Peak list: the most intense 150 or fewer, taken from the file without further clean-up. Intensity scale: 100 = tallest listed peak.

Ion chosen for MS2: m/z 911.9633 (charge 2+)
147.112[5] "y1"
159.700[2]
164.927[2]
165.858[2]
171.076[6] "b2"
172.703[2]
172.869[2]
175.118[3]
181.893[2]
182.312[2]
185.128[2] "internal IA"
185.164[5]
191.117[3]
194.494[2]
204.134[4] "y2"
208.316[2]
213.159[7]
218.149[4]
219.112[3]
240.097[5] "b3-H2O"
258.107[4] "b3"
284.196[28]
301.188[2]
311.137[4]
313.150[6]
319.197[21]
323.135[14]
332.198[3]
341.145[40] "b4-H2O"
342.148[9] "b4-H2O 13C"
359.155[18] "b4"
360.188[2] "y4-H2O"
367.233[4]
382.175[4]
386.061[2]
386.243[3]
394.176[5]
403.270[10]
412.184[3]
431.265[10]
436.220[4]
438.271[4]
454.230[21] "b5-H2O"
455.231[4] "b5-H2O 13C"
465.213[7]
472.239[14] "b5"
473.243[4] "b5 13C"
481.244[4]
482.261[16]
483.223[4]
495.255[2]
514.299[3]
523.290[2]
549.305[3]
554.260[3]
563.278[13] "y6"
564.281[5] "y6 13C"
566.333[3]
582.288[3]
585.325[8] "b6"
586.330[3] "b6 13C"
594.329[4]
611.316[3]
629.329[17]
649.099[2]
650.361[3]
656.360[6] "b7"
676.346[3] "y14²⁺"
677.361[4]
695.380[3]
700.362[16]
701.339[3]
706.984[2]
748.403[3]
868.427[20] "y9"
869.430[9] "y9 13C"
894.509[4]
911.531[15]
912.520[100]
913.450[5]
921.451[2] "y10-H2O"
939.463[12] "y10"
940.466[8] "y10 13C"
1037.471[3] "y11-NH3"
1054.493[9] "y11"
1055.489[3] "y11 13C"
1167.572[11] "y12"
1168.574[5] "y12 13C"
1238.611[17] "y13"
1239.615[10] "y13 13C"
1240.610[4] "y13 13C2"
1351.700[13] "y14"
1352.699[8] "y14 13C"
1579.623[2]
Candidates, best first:
* [+26.0157]-SGSTIIALDAPAHGQSSGK: 90%
Monoisotopic mass: 1821.9221 Da | Intensity explained: 43% | Bonds covered: 12 of 18 | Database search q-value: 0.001 | From protein: Hydrolase or acyltransferase (Alpha/beta hydrolase superfamily)-like protein (Fjoh_0235, A5FNF1) | Protein positions: 105-123

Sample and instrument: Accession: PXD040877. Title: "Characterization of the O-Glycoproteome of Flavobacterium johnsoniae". Source organism: Flavobacterium johnsoniae UW101. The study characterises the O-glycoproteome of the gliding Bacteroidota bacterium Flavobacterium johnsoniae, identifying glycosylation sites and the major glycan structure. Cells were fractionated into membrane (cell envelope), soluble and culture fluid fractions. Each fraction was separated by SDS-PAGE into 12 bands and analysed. The digesting enzyme was trypsin. The instrument used was Orbitrap Fusion Lumos.